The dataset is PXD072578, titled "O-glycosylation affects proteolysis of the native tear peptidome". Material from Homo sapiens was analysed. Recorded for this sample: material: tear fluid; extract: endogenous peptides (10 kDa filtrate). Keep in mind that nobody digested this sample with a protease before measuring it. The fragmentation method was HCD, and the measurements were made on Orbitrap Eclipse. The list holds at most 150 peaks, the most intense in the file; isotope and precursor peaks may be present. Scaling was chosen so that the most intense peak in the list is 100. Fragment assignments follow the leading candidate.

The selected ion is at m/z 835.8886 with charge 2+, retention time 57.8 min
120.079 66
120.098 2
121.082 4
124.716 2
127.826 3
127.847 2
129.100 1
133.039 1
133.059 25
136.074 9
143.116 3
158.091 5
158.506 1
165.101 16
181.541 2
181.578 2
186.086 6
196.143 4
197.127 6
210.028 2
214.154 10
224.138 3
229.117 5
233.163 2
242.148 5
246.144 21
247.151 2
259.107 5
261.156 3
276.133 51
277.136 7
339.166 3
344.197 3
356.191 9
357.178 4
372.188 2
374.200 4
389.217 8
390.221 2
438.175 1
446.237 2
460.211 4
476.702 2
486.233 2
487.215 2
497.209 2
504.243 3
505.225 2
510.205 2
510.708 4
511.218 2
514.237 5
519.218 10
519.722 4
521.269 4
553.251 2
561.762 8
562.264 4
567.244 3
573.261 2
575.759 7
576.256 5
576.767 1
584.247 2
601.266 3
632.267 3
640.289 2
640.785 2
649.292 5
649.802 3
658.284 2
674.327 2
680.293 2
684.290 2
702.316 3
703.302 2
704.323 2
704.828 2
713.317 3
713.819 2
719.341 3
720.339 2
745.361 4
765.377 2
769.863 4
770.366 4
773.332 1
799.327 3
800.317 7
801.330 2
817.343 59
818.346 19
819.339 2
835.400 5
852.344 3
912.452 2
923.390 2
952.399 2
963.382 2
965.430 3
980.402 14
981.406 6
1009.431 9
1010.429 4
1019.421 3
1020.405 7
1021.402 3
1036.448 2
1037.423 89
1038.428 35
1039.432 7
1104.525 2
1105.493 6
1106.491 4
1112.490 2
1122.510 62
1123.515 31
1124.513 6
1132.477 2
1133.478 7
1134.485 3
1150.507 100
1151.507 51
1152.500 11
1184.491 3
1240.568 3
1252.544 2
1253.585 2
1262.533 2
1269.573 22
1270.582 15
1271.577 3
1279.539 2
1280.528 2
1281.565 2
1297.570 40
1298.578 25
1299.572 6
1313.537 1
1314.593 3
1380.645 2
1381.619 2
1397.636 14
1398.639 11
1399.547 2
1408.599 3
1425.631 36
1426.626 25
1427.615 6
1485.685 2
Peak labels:
m/z 120.079: immonium F
m/z 121.082: immonium F 13C
m/z 133.059: y1
m/z 136.074: immonium Y
m/z 158.091: a2
m/z 186.086: b2
m/z 214.154: QI-CO internal
m/z 229.117: y2-NH3
m/z 233.163: IF-CO internal
m/z 242.148: QI internal
m/z 246.144: y2
m/z 261.156: IF internal
m/z 276.133: FQ internal
m/z 277.136: FQ internal 13C
m/z 356.191: y3-H2O
m/z 357.178: y3-NH3
m/z 374.200: y3
m/z 389.217: IFQ internal
m/z 390.221: IFQ internal 13C
m/z 446.237: GIFQ internal
m/z 460.211: DRST internal
m/z 497.209: b5-NH3
m/z 504.243: y4-NH3
m/z 510.205: b10-H2O++
m/z 510.708: b10-NH3++
m/z 514.237: b5
m/z 519.218: b10++
m/z 519.722: b10++ 13C
m/z 521.269: y4
m/z 567.244: b11-NH3++
m/z 575.759: b11++
m/z 576.256: b11++ 13C
m/z 584.247: b6-NH3
m/z 601.266: b6
m/z 640.289: b12-H2O++
m/z 640.785: b12-H2O++ 13C
m/z 649.292: b12++
m/z 702.316: b7
m/z 704.323: b13-H2O++
m/z 704.828: b13-H2O++ 13C
m/z 713.317: b13++
m/z 713.819: b13++ 13C
m/z 769.863: b14++
m/z 770.366: b14++ 13C
m/z 799.327: b8-H2O
m/z 800.317: b8-NH3
m/z 817.343: b8
m/z 818.346: b8 13C
m/z 963.382: b9-NH3
m/z 980.402: b9
m/z 981.406: b9 13C
m/z 1009.431: a10
m/z 1010.429: a10 13C
m/z 1019.421: b10-H2O
m/z 1020.405: b10-NH3
m/z 1021.402: b10-NH3 13C
m/z 1037.423: b10
m/z 1038.428: b10 13C
m/z 1039.432: b10 13C2
m/z 1122.510: a11
m/z 1123.515: a11 13C
m/z 1124.513: a11 13C2
m/z 1133.478: b11-NH3
m/z 1134.485: b11-NH3 13C
m/z 1150.507: b11
m/z 1151.507: b11 13C
m/z 1152.500: b11 13C2
m/z 1269.573: a12
m/z 1270.582: a12 13C
m/z 1271.577: a12 13C2
m/z 1297.570: b12
m/z 1298.578: b12 13C
m/z 1299.572: b12 13C2
m/z 1397.636: a13
m/z 1398.639: a13 13C
m/z 1408.599: b13-NH3
m/z 1425.631: b13
m/z 1426.626: b13 13C
m/z 1485.685: y13
Match: NAGDRSTDYGIFQIN
Assignment confidence: 0.99
Next best: none close
Modified residues: none | Elemental formula: C71H107N21O26 | Theoretical neutral mass: 1669.7696 Da | Cleavages seen: 11 of 14 | Organism: Homo sapiens | Precursor neutral mass: 1669.763 Da | Residues whose order the peaks leave open: N1-A2, G3-R5